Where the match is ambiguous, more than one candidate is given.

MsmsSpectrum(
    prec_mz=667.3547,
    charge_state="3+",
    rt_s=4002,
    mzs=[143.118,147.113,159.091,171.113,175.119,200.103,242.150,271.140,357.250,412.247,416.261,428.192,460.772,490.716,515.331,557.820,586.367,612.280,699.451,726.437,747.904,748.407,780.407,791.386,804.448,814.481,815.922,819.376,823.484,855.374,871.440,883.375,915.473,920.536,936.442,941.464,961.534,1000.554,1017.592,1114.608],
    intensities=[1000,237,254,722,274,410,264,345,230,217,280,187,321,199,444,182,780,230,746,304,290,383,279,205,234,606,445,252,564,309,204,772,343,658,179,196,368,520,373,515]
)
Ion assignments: 175.119 is y1 +R, 416.261 is y3 +QL, 515.331 is y4 +V, 586.367 is y5 +A, 699.451 is y6 +L, 814.481 is y7 +D, 1000.554 is y8 +W, 1114.608 is y9 +N, 780.407 is y13²⁺, 815.922 is y14²⁺ +A, 915.473 is y16²⁺ +AQ, 171.113 is b2 +AV, 242.150 is b3 +A, 871.440 is y15-NH3²⁺, 143.118 is a2, 200.103 is int. AQ, 271.140 is int. AQA, 159.091 is immonium W
Candidate sequences:
  AVAQAMADKNWDLAVQLR (probable)
PTMs: none
Elemental formula: C87H142N26O26S
Bond coverage: 12 of 17
From protein: ATP-dependent 6-phosphofructokinase (100115310, A0A7M7HAR5)
Protein positions: 360-377
Organism: Nasonia vitripennis
Precursor neutral mass: 1999.042 Da
Order not fixed by the main ion series: A1-V2, M6-K9, Q16-L17
Further peaks fit a co-eluting peptide: M(+15.99)FGRDPYPPPPPPPFLR, charge 3, m/z 666.34; its peaks: 823.484 is y7, 883.375 is b7, 920.536 is y8, 1017.592 is y9

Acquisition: In terms of species, the sample is from Nasonia vitripennis. The proteins were cleaved with trypsin. Tandem mass spectra were obtained on Q Exactive HF.